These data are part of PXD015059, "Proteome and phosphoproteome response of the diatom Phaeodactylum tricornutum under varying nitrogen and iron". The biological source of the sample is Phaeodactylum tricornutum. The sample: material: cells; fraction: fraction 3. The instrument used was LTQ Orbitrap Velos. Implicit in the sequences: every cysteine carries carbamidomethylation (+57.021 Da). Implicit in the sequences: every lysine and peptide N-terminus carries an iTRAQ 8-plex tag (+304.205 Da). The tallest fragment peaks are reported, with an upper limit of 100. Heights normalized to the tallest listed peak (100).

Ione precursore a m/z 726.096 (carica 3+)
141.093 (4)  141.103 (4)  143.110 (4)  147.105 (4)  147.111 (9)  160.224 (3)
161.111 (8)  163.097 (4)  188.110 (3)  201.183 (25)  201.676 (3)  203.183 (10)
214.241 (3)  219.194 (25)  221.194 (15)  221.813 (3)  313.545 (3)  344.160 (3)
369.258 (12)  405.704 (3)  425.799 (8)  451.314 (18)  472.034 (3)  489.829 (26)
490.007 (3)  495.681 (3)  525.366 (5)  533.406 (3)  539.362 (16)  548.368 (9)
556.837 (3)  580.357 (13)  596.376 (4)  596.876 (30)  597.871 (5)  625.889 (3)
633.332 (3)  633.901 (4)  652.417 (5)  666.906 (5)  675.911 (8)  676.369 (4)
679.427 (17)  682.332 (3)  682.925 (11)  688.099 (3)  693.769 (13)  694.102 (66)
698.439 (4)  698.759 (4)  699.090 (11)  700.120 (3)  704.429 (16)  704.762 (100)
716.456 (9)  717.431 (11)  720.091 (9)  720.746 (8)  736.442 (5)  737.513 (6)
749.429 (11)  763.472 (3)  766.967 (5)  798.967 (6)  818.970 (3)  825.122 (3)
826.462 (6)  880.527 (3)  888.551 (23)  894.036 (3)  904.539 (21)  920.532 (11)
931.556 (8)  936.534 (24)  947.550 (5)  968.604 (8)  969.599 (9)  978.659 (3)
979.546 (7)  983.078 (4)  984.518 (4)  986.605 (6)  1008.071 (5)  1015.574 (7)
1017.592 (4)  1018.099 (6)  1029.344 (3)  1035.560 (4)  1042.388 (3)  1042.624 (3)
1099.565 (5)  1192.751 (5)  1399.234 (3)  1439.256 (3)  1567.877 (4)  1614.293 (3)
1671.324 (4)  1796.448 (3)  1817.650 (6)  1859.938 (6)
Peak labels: 451.314 is y1, 580.357 is y2, 679.427 is y3, 826.462 is y4, 984.518 is y6, 1099.565 is y7, 737.513 is b1, 369.258 is b1^2, 425.799 is b2^2, 978.659 is b3, 489.829 is b3^2, 539.362 is b4^2, 1192.751 is b5, 596.876 is b5^2, 675.911 is b7^2, 749.429 is b8^2, 798.967 is b9^2, 920.532 is y6-CH4SO, 1035.560 is y7-CH4SO, 666.906 is b7-H2O^2, 704.762 is precursor-CH4SO^3, 720.091 is precursor-H2O^3
Call: KLQVDGTM[+15.9949]VEK
Conf.: 0.99
Matched intensity: 37%